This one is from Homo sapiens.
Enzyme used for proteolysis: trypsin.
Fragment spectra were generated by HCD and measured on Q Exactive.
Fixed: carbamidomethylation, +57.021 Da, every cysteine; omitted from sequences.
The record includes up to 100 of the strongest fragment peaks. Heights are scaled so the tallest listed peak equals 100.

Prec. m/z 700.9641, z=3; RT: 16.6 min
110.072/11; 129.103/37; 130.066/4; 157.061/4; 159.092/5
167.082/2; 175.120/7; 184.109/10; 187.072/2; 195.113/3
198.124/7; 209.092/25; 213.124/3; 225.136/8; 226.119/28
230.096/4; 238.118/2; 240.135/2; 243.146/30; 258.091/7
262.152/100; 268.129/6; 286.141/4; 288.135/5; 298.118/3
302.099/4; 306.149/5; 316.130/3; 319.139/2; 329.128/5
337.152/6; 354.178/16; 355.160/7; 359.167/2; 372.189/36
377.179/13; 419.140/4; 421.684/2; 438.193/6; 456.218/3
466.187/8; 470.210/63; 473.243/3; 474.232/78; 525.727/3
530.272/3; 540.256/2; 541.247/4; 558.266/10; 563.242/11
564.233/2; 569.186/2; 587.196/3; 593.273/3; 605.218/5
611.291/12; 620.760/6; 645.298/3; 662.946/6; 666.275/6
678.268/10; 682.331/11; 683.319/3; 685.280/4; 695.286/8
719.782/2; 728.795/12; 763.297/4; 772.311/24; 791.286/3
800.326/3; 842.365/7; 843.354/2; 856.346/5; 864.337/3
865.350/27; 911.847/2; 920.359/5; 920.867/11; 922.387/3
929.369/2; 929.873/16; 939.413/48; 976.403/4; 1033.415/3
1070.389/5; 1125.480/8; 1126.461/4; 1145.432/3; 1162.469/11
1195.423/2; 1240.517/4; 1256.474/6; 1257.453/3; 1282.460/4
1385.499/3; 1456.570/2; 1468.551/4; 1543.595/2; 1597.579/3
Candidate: NKEWSSEDGEPCAHPN[Deamidated]SR 99%
Chemical formula: C85H125N27O34S
Calculated mass: 2099.8603 Da
Error: +4.8 ppm
Intensity explained: 79%
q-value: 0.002
Species: Homo sapiens
Measured neutral mass: 2099.870 Da
Residues whose order the peaks leave open: none
Peak identities:
- 175.12: y1
- 262.15: y2
- 377.18: y3
- 474.23: y4
- 611.29: y5
- 306.15: y5++
- 682.33: y6
- 842.37: y7
- 421.68: y7++
- 939.41: y8
- 470.21: y8++
- 1125.48: y10
- 563.24: y10++
- 1240.52: y11
- 620.76: y11++
- 685.28: y12++
- 1456.57: y13
- 728.80: y13++
- 772.31: y14++
- 865.35: y15++
- 929.87: y16++
- 662.95: y17+++
- 243.15: b2
- 372.19: b3
- 558.27: b4
- 645.30: b5
- 976.40: b8
- 1033.42: b9
- 1162.47: b10
- 920.36: b16++
- 359.17: y3-H2O
- 456.22: y4-H2O
- 922.39: y8-NH3
- 525.73: y9-H2O++
- 719.78: y13-H2O++
- 763.30: y14-H2O++
- 856.35: y15-H2O++
- 920.87: y16-H2O++
- 225.14: b2-H2O
- 226.12: b2-NH3
- 354.18: b3-H2O
- 355.16: b3-NH3
- 540.26: b4-H2O
- 541.25: b4-NH3
- 1145.43: b10-NH3
- 911.85: b16-NH3++
- 530.27: a4
- 695.29: prec-NH3+++
- 187.07: internal-GE
- 230.10: internal-PC-CO
- 258.09: internal-PC
- 288.14: internal-EW-CO
- 298.12: internal-EW-H2O
- 302.10: internal-EDG
- 316.13: internal-EW
- 329.13: internal-PCA
- 419.14: internal-SSED
- 466.19: internal-PCAH
- 678.27: internal-PCAHPN[Deamidated]
- 110.07: imm(H)
- 159.09: imm(W)